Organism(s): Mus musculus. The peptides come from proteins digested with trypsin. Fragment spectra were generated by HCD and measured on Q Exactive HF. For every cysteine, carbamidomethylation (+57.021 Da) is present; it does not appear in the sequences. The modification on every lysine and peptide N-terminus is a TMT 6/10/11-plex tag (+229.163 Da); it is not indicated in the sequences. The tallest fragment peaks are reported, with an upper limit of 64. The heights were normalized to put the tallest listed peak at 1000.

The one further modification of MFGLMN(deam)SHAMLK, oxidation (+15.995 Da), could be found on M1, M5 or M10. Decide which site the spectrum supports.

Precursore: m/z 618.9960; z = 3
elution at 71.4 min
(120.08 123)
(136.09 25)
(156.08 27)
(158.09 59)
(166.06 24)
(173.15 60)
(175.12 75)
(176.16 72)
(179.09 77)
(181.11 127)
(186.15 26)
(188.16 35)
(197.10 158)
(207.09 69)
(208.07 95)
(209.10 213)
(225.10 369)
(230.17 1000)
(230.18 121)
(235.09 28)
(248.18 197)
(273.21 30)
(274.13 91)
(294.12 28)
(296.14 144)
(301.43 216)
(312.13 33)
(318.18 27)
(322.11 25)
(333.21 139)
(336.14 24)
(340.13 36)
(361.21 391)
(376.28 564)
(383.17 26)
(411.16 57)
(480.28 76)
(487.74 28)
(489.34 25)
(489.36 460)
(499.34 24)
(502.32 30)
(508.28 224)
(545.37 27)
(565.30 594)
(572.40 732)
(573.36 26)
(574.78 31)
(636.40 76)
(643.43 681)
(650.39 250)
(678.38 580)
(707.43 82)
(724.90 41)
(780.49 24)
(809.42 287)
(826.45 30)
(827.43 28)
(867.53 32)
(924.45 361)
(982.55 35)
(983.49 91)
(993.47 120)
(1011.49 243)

Judged by b5 at 809.42, b6 at 924.45 and b7 at 1011.49, the fit is to M10 and not to M5. It is M10, and not M1, that fits b1 at 361.21, b3 at 565.30 and b4 at 678.38. The position is M10, as in MFGLMN(deam)SHAM(ox)LK.

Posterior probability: 99%
Assigned peaks:
- imm(F), 120.08
- internal HA-CO, 181.11
- internal SH-CO, 197.10
- internal SH-H2O, 207.09
- internal HA, 209.10
- internal SH, 225.10
- whole tag, 230.17
- internal SHA, 296.14
- internal FGL, 318.18
- internal N(deam)SH-H2O, 322.11
- a1, 333.21
- internal N(deam)SH, 340.13
- b1, 361.21
- y1, 376.28
- internal N(deam)SHA, 411.16
- a2, 480.28
- y2, 489.36
- b2, 508.28
- b3, 565.30
- y3-CH4SO, 572.40
- b8²⁺, 574.78
- y3, 636.40
- y4-CH4SO, 643.43
- a4, 650.39
- b4, 678.38
- y4, 707.43
- y5-CH4SO, 780.49
- b5, 809.42
- y6-CH4SO, 867.53
- b6, 924.45
- y7-CH4SO, 982.55
- a7, 983.49
- b7-H2O, 993.47
- b7, 1011.49